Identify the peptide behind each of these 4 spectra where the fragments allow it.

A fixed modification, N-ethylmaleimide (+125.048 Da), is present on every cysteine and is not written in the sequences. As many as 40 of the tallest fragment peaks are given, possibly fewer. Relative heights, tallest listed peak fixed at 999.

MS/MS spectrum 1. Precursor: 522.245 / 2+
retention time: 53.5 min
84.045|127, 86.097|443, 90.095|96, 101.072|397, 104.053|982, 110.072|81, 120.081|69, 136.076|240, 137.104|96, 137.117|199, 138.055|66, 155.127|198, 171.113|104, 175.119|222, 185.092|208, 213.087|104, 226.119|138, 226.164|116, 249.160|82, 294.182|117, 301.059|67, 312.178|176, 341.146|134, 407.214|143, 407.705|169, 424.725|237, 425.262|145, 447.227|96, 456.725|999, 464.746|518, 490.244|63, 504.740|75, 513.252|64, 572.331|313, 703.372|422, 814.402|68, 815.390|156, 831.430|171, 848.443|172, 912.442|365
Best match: MPCM[+15.9949]TIAK[+8.0142] (98%)
Calculated mass: 1042.4741 Da
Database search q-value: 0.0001
Protein: Heat shock protein 60A (Hsp60A, O02649)
Species: Drosophila melanogaster
Order taken from the database: C3-I6
Annotated peaks:
84.045|127 <?>, 86.097|443 <L/I immonium>, 90.095|96 <?>, 101.072|397 <?>, 104.053|982 <M immonium>, 110.072|81 <?>, 120.081|69 <?>, 136.076|240 <?>, 137.104|96 <?>, 137.117|199 <y1-H2O>, 138.055|66 <?>, 155.127|198 <y1>, 171.113|104 <?>, 175.119|222 <?>, 185.092|208 <?>, 213.087|104 <?>, 226.119|138 <?>, 226.164|116 <y2>, 249.160|82 <?>, 294.182|117 <?>, 301.059|67 <?>, 312.178|176 <?>, 341.146|134 <?>, 407.214|143 <?>, 407.705|169 <?>, 424.725|237 <y7-CH4SO^2>, 425.262|145 <?>, 447.227|96 <?>, 456.725|999 <y7^2>, 464.746|518 <?>, 490.244|63 <p-CH4SO^2>, 504.740|75 <?>, 513.252|64 <?>, 572.331|313 <?>, 703.372|422 <?>, 814.402|68 <?>, 815.390|156 <y6>, 831.430|171 <?>, 848.443|172 <y7-CH4SO>, 912.442|365 <y7>

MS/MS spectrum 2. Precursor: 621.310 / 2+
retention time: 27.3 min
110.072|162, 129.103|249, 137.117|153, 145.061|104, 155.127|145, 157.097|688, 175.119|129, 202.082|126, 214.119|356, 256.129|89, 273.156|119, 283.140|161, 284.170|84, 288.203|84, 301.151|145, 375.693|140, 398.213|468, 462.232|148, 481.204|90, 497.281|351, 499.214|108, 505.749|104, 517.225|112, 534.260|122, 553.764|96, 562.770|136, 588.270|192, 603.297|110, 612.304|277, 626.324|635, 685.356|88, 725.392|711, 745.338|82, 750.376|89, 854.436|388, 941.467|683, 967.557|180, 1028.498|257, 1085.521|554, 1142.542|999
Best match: VGGSSEVEVNEK[+8.0142] (99%)
Calculated mass: 1240.6027 Da
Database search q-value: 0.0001
Protein: Heat shock protein 60A (Hsp60A, O02649)
Species: Drosophila melanogaster
Order taken from the database: none
Annotated peaks:
110.072|162 <?>, 129.103|249 <a2>, 137.117|153 <y1-H2O>, 145.061|104 <internal GS>, 155.127|145 <y1>, 157.097|688 <b2>, 175.119|129 <?>, 202.082|126 <internal GGS>, 214.119|356 <b3>, 256.129|89 <?>, 273.156|119 <a4>, 283.140|161 <b4-H2O>, 284.170|84 <y2>, 288.203|84 <?>, 301.151|145 <b4>, 375.693|140 <?>, 398.213|468 <y3>, 462.232|148 <y8-H2O^2>, 481.204|90 <?>, 497.281|351 <y4>, 499.214|108 <b6-H2O>, 505.749|104 <y9-H2O^2>, 517.225|112 <b6>, 534.260|122 <y10-H2O^2>, 553.764|96 <?>, 562.770|136 <y11-H2O^2>, 588.270|192 <?>, 603.297|110 <?>, 612.304|277 <p-H2O^2>, 626.324|635 <y5>, 685.356|88 <?>, 725.392|711 <y6>, 745.338|82 <b8>, 750.376|89 <?>, 854.436|388 <y7>, 941.467|683 <y8>, 967.557|180 <?>, 1028.498|257 <y9>, 1085.521|554 <y10>, 1142.542|999 <y11>

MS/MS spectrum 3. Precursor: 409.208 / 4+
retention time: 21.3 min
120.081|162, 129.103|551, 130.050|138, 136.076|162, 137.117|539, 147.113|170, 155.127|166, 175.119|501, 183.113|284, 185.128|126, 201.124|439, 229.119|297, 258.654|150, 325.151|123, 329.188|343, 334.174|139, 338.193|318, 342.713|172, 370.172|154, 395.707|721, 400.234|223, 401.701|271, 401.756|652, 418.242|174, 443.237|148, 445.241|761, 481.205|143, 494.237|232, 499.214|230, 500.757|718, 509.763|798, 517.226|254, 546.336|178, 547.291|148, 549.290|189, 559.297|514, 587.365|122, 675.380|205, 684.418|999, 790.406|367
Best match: VGGSSEVEVN[+0.9840]EKKDR (99%)
Calculated mass: 1632.7955 Da
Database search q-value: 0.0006
Protein: Heat shock protein 60A (Hsp60A, O02649)
Species: Drosophila melanogaster
Order taken from the database: V1-E6, K13-D14
Annotated peaks:
120.081|162 <?>, 129.103|551 <a2>, 130.050|138 <?>, 136.076|162 <?>, 137.117|539 <?>, 147.113|170 <?>, 155.127|166 <?>, 175.119|501 <y1>, 183.113|284 <?>, 185.128|126 <?>, 201.124|439 <internal EV-CO>, 229.119|297 <internal EV>, 258.654|150 <?>, 325.151|123 <?>, 329.188|343 <y5-H2O^2>, 334.174|139 <?>, 338.193|318 <y5^2>, 342.713|172 <?>, 370.172|154 <b5-H2O>, 395.707|721 <y6^2>, 400.234|223 <y3-H2O>, 401.701|271 <?>, 401.756|652 <?>, 418.242|174 <y3>, 443.237|148 <?>, 445.241|761 <y7^2>, 481.205|143 <?>, 494.237|232 <?>, 499.214|230 <b6-H2O>, 500.757|718 <y8-H2O^2>, 509.763|798 <y8^2>, 517.226|254 <b6>, 546.336|178 <y4>, 547.291|148 <?>, 549.290|189 <?>, 559.297|514 <y9^2>, 587.365|122 <?>, 675.380|205 <y5>, 684.418|999 <?>, 790.406|367 <y6>

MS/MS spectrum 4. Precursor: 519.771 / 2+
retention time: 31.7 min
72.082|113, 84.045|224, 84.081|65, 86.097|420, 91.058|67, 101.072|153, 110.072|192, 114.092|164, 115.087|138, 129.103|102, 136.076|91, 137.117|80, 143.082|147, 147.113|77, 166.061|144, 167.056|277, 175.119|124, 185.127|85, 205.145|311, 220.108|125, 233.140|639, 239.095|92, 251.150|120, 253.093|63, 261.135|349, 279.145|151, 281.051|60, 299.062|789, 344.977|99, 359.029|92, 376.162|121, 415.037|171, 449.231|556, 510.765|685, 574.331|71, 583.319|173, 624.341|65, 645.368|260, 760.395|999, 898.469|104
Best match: [+42.0106]-VHDALNATR (75%) / something unlisted (25%)
Annotated peaks:
72.082|113 <V immonium>, 84.045|224 <?>, 84.081|65 <?>, 86.097|420 <L/I immonium>, 91.058|67 <?>, 101.072|153 <?>, 110.072|192 <H immonium>, 114.092|164 <a1>, 115.087|138 <?>, 129.103|102 <?>, 136.076|91 <?>, 137.117|80 <?>, 143.082|147 <?>, 147.113|77 <?>, 166.061|144 <?>, 167.056|277 <?>, 175.119|124 <y1>, 185.127|85 <internal AL>, 205.145|311 <?>, 220.108|125 <?>, 233.140|639 <?>, 239.095|92 <?>, 251.150|120 <a2>, 253.093|63 <internal HD>, 261.135|349 <b2-H2O>, 279.145|151 <b2>, 281.051|60 <?>, 299.062|789 <?>, 344.977|99 <?>, 359.029|92 <?>, 376.162|121 <b3-H2O>, 415.037|171 <?>, 449.231|556 <y8^2>, 510.765|685 <p-H2O^2>, 574.331|71 <y5>, 583.319|173 <?>, 624.341|65 <?>, 645.368|260 <y6>, 760.395|999 <y7>, 898.469|104 <?>

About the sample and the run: Sample organism: Drosophila melanogaster. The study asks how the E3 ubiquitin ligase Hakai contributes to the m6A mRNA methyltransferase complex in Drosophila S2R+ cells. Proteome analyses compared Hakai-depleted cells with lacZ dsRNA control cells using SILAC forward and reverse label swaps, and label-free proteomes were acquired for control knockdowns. Recorded for this sample: strain: S2R+; material: cells; silac mix: Hakai knockdown (heavy) vs lacZ control knockdown (light), forward. Proteins were cut into peptides with trypsin. The spectra come from Q Exactive Plus, and fragmentation was by HCD.